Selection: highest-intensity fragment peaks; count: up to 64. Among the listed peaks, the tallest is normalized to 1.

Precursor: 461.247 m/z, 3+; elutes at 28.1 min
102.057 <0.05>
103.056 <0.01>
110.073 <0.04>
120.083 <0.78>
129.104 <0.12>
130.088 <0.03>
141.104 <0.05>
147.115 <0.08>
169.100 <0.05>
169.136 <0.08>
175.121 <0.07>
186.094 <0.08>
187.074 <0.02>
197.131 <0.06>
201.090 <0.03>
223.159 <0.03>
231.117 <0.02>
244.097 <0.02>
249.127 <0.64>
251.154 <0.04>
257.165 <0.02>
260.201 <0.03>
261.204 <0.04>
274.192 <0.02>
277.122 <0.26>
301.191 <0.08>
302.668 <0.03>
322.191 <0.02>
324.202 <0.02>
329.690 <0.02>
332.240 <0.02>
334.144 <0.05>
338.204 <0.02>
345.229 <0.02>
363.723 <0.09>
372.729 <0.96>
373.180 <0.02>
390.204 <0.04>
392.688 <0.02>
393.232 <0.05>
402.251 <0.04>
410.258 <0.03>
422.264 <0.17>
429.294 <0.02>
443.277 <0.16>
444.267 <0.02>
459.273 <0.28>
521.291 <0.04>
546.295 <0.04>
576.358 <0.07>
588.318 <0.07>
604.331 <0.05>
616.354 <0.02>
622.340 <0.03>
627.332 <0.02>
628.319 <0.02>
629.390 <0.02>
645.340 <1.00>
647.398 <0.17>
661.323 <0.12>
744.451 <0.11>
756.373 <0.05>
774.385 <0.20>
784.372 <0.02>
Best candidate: HIAAQTVDGVNEK
Conf.: strong
Calculated monoisotopic mass: 1380.6997 Da
Explained intensity: 12%
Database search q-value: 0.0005
From protein: MDR family MFS transporter (RAK27_15305, A0AAW9K8A8)
Observed mass: 1380.719 Da
Ions assigned:
102.057: immonium E
110.073: immonium H
129.104: y1-H2O
130.088: y1-NH3
147.115: y1
223.159: a2
251.154: b2
302.668: b6-H2O++
322.191: b3
373.180: y3-NH3
390.204: y3
393.232: b4
521.291: b5
546.295: y5
604.331: b6-H2O
622.340: b6
661.323: y6
Likely co-fragmented peptide: FEGEGGAVR [z=2] - y1 175.121, y2 274.192, b2 277.122, b3 334.144, y3 345.229, y4 402.251, y5 459.273, y6 588.318, y7 645.340, y8 774.385

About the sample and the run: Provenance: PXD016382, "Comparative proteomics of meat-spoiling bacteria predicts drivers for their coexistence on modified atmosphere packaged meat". The sample: material: bacterial cells; medium: meat simulation medium; time: exponential growth phase. Digestion: trypsin. Instrument: Q Exactive HF-X; fragmentation: HCD.